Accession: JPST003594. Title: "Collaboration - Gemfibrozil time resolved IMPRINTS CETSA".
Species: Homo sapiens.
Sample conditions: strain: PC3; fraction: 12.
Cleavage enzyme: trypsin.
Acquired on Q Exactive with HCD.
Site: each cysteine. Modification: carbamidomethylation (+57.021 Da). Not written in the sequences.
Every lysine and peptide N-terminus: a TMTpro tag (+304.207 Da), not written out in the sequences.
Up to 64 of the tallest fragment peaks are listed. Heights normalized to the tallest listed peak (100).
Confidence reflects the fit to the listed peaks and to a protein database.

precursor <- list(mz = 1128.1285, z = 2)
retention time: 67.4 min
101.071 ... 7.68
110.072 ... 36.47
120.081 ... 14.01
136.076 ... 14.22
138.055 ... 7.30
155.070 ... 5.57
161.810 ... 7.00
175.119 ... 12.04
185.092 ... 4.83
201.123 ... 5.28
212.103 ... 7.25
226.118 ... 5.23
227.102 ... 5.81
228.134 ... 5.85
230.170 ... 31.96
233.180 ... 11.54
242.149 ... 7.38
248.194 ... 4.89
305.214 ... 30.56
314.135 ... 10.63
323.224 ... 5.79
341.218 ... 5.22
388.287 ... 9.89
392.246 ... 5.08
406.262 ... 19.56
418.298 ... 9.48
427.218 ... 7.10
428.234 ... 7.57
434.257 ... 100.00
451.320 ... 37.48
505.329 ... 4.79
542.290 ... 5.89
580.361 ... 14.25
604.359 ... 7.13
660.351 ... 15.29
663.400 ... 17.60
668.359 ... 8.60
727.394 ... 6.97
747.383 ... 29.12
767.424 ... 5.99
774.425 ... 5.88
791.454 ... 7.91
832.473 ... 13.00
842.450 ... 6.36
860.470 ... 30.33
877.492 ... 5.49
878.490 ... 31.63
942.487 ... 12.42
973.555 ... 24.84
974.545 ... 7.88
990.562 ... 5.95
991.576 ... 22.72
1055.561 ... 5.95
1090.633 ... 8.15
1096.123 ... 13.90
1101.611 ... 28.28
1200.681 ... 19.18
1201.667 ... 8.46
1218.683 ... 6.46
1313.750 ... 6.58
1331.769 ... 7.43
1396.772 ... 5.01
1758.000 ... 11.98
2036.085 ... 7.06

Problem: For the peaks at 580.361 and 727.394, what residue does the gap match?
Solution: Measured gap 147.033 versus residue mass 147.035: a match to methionine (M) with oxidation.

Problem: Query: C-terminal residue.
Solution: Lysine, symbol K.

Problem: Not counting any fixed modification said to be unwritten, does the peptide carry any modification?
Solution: Yes, namely oxidation on M12.

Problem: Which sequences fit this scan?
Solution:
1. EPESILQVLSQM(ox)EK | very strong, 99%

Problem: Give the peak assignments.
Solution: y1 = 451.320, y2 = 580.361, y3 = 727.394, y5 = 942.487, y6 = 1055.561, b1 = 434.257, b3 = 660.351, b4 = 747.383, b5 = 860.470, b6 = 973.555, b7 = 1101.611, b8 = 1200.681, b9 = 1313.750, y3-CH4SO = 663.400, y4-CH4SO = 791.454, y5-CH4SO = 878.490, y6-CH4SO = 991.576, y7-CH4SO = 1090.633, y13-CH4SO = 1758.000, b5-H2O = 842.450, a1 = 406.262, a5 = 832.473, precursor-CH4SO^2 = 1096.123, internal-SI = 201.123, internal-PE = 227.102, internal-QV = 228.134, internal-LQ = 242.149, internal-PES = 314.135, internal-LQV = 341.218, internal-PESI = 427.218, internal-PESILQ = 668.359, Imm-Q = 101.071, cleaved tag = 305.214

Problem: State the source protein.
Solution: Aspartate aminotransferase, cytoplasmic (GOT1, P17174), residues 277 to 290.